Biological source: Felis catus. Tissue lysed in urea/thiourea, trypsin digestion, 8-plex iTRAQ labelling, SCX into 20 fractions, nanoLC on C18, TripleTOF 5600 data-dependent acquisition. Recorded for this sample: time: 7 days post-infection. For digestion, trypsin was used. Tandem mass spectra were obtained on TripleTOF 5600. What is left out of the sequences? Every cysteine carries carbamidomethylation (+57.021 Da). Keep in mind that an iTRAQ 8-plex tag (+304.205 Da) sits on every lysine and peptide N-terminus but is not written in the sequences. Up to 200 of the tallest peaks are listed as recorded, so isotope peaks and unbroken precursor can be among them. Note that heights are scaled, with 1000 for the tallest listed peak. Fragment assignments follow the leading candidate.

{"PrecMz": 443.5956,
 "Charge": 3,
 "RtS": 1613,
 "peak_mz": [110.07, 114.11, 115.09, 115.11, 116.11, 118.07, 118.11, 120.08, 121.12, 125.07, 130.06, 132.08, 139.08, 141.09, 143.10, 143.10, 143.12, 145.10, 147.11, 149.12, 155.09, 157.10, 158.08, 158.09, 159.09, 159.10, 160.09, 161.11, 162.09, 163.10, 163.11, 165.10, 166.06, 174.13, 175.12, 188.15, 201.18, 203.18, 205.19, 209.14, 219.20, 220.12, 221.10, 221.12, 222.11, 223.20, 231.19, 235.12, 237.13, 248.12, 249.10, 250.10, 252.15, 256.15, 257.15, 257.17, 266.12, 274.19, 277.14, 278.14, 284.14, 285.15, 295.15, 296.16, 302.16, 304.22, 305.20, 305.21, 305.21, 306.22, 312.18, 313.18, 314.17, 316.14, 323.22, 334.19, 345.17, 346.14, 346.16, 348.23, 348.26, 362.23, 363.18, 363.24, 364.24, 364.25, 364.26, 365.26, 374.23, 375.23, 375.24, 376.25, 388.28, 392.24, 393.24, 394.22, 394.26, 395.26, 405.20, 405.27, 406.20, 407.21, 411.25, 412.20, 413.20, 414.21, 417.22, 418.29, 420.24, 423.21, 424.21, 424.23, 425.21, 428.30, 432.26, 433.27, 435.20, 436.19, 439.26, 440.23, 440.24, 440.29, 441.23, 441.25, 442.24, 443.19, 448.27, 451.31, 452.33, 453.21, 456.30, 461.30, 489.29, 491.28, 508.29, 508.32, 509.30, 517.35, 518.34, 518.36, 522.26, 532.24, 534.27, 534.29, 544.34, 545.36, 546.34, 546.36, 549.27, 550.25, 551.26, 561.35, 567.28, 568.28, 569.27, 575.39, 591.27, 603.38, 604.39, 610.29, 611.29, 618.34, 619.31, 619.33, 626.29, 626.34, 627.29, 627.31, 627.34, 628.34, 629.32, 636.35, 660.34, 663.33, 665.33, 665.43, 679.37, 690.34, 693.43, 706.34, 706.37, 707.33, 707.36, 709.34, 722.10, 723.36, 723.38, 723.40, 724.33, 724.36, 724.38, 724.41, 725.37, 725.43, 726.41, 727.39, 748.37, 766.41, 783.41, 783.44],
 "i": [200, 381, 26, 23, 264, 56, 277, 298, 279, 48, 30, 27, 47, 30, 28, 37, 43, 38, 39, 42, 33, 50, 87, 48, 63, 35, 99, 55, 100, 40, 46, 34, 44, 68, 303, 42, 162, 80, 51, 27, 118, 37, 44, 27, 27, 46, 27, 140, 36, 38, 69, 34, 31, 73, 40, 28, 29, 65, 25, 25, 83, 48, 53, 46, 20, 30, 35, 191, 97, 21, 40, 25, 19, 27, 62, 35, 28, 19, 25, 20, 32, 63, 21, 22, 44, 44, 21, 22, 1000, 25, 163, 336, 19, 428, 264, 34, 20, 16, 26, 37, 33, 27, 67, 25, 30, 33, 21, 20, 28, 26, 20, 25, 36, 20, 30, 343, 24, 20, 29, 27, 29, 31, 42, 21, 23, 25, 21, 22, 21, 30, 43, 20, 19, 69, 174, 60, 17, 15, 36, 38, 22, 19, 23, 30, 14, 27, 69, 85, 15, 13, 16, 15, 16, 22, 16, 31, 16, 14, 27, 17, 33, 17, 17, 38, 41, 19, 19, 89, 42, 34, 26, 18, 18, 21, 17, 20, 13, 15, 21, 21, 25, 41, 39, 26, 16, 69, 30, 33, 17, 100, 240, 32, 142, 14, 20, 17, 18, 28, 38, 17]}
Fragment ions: 175.12 = y1; 274.19 = y2; 411.25 = y3; 508.29 = y4; 636.35 = y5; 783.41 = y6; 376.25 = b1; 433.27 = b2; 546.36 = b3; 693.43 = b4; 158.09 = y1-NH3; 257.17 = y2-NH3; 394.22 = y3-NH3; 491.28 = y4-NH3; 619.33 = y5-NH3; 766.41 = y6-NH3; 440.24 = y7-NH3^2; 348.26 = a1; 405.27 = a2; 518.36 = a3; 665.43 = a4; 334.19 = int. PHV; 363.18 = int. QPH; 110.07 = imm(H); 305.21 = whole tag; 114.11 = tag reporter; 115.11 = tag reporter; 116.11 = tag reporter; 118.11 = tag reporter; 121.12 = tag reporter; 509.30 = y4 isotope
Leading candidate: AGIFQPHVR
ID confidence: 99%
Share of listed intensity explained: 29%
From protein: Nucleoporin 155 (NUP155, A0ABI7ZY25)
Protein positions: 154-162
Protein's organism: Felis catus
Residues whose order the peaks leave open: none